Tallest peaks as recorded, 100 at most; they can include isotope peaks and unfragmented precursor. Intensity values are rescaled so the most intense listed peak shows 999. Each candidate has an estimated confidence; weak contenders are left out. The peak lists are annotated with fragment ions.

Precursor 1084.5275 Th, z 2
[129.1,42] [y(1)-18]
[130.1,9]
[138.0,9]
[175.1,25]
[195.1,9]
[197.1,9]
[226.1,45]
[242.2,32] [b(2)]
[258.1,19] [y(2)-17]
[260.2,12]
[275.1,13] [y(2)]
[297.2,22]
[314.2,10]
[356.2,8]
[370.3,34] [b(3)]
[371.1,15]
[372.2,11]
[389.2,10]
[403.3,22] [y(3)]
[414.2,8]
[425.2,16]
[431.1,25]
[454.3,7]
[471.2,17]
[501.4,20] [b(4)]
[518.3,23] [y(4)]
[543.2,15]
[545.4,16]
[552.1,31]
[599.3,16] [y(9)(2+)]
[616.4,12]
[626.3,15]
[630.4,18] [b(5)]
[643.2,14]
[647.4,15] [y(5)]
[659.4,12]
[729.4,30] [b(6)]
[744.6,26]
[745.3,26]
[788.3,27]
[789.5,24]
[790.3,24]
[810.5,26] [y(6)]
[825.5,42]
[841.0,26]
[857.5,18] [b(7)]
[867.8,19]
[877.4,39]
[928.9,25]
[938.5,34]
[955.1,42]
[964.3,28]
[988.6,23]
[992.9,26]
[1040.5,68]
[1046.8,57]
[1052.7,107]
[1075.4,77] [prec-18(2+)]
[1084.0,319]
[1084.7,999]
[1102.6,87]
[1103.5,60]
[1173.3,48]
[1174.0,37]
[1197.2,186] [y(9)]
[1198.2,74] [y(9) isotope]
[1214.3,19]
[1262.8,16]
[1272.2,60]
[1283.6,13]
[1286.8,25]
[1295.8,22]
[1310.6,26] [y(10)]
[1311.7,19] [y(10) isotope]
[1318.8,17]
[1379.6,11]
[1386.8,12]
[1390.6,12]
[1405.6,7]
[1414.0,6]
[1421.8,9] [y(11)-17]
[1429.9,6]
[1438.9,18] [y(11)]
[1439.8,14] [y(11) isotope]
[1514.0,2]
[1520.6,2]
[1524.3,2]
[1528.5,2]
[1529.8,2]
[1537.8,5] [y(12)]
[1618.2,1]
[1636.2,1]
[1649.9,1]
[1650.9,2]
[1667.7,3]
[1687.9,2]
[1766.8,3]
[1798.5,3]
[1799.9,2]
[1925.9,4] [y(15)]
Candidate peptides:
#1 LKQMEVQLEEEYEDKQK isolated at M+1 0.50
#2 LKQMEVQ(+0.98)LEEEYEDKQK 0.30
The 1 Da shift has two readings: isotope or deamidation.
Observed mass: 2167.040 Da (M+1 peak)

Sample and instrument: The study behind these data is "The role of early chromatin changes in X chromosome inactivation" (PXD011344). Material from Mus musculus was analysed. Conditions of this sample: strain: TX1072 female embryonic stem cell line or derived clone; material: embryonic stem cell nuclear extract; extract: anti-FLAG immunoprecipitation, on-bead digest. The peptides come from proteins digested with trypsin. Instrument: Orbitrap Fusion (fragmentation by HCD). Fragment masses are of low resolution, good to about 0.5 m/z.